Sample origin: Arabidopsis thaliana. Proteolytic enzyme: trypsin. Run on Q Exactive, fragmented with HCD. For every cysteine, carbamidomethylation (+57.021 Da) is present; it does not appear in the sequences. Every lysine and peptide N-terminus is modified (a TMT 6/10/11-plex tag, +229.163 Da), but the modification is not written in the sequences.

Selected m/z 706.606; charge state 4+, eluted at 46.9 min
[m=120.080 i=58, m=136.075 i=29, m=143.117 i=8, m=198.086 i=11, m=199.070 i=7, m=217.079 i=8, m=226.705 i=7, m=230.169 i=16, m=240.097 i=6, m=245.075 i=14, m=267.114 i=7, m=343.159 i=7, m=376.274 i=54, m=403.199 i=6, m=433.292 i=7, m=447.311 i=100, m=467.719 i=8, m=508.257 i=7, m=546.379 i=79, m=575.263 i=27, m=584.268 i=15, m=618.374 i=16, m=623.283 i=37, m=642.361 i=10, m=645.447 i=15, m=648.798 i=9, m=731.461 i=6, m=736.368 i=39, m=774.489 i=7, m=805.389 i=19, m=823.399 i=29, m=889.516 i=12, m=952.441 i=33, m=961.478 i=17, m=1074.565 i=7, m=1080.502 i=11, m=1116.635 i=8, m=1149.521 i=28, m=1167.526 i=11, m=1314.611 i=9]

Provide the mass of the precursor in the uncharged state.
Take the m/z, subtract 1.00728, multiply what remains by 4, and you get 2822.395 Da.

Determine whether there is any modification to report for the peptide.
None to report.

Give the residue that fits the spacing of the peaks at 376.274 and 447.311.
The match is alanine (A): gap 71.037, residue mass 71.037.

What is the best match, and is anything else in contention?
YDDLSEQSFYMVGGIDEVVAK
Chance of being right: 99%
Other possibilities: none

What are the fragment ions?
120.080  Imm-F
136.075  Imm-Y
199.070  internal SE-H2O
217.079  internal SE
230.169  intact tag
245.075  internal DE
343.159  internal GGID
376.274  y1
447.311  y2
508.257  b2
546.379  y3
623.283  b3
645.447  y4
736.368  b4
774.489  y5
805.389  b5-H2O
823.399  b5
889.516  y6
952.441  b6
1080.502  b7
1116.635  y9
1149.521  b8-H2O
1167.526  b8

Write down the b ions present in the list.
b2, b3, b4, b5, b6, b7 and b8.

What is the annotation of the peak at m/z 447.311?
The ion y2 accounts for m/z 447.311: the last 2 residues (AK), charge 1+.